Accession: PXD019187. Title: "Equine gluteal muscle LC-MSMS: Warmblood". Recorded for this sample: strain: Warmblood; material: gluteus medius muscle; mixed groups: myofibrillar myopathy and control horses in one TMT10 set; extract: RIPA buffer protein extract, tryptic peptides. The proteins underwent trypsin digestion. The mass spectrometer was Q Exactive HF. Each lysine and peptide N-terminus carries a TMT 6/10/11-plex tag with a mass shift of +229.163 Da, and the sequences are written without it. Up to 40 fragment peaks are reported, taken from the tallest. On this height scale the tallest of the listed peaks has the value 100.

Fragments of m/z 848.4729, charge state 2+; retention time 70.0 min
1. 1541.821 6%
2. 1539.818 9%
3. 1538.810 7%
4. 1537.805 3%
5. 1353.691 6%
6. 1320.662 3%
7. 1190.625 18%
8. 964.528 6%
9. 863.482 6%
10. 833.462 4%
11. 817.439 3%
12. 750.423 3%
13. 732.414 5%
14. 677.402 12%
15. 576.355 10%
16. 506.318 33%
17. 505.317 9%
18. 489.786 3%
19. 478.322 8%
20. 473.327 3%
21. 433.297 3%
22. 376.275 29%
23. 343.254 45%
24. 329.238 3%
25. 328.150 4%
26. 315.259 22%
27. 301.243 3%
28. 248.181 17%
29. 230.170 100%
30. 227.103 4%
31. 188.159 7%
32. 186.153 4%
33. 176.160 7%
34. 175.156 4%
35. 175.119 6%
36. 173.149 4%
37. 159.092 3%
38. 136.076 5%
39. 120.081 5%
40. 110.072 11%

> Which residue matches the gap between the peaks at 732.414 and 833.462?
It works out to 101.048, which fits threonine (T) (residue mass 101.048).

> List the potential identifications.
  LYPETWTAEK | high, 99%

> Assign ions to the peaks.
tag ion at 230.170, b1 at 343.254, b2 at 506.318, y1 at 376.275, a1 at 315.259, y8 at 1190.625, y4 at 677.402, y3 at 576.355, y2 at 505.317, a2 at 478.322, y6 at 964.528, y9 at 1353.691, y5 at 863.482, b4 at 732.414, immonium Y at 136.076, int(PE) at 227.103, int(PET) at 328.150, b5 at 833.462, immonium W at 159.092, b9 at 1320.662

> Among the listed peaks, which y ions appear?
y1, y2, y3, y4, y5, y6, y8 and y9.

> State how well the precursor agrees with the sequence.
The calculated value is m/z 848.4715, and the resulting error is +1.6 ppm.